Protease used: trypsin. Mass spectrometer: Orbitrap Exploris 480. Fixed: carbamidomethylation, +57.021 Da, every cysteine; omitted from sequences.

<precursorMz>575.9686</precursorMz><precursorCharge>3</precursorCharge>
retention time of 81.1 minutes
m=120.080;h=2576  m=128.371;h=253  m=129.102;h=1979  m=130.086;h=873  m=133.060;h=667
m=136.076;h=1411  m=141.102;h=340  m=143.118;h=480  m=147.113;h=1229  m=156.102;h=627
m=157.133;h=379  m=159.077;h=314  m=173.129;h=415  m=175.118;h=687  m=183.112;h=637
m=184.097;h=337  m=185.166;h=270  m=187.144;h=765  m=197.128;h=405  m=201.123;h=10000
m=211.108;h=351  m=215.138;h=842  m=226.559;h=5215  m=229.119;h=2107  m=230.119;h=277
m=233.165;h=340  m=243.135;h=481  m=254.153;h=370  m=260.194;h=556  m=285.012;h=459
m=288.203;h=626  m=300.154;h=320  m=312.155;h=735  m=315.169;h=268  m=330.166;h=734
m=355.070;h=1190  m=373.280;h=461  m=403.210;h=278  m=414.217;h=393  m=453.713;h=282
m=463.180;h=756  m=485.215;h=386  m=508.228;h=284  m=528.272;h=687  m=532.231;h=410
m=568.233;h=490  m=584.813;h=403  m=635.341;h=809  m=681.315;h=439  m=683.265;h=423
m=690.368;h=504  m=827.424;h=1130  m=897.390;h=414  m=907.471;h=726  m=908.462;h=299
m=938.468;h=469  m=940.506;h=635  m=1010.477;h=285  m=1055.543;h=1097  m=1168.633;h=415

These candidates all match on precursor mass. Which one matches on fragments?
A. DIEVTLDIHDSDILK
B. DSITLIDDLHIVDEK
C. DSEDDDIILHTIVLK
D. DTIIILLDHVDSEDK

Option A, DIEVTLDIHDSDILK. Ion types: b and y; matched: 14 for A, 1 for B, 2 for C and 2 for D.

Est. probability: 99%
Peak annotations: 147.113 -> y1, 260.194 -> y2, 373.280 -> y3, 187.144 -> y3²⁺, 690.368 -> y6, 827.424 -> y7, 414.217 -> y7²⁺, 940.506 -> y8, 1055.543 -> y9, 528.272 -> y9²⁺, 1168.633 -> y10, 584.813 -> y10²⁺, 635.341 -> y11²⁺, 229.119 -> b2, 129.102 -> y1-H2O, 130.086 -> y1-NH3, 211.108 -> b2-H2O, 201.123 -> a2, 330.166 -> a3, 197.128 -> int. TL-H2O, 215.138 -> int. TL, 243.135 -> int. IE, 230.119 -> b2 M+1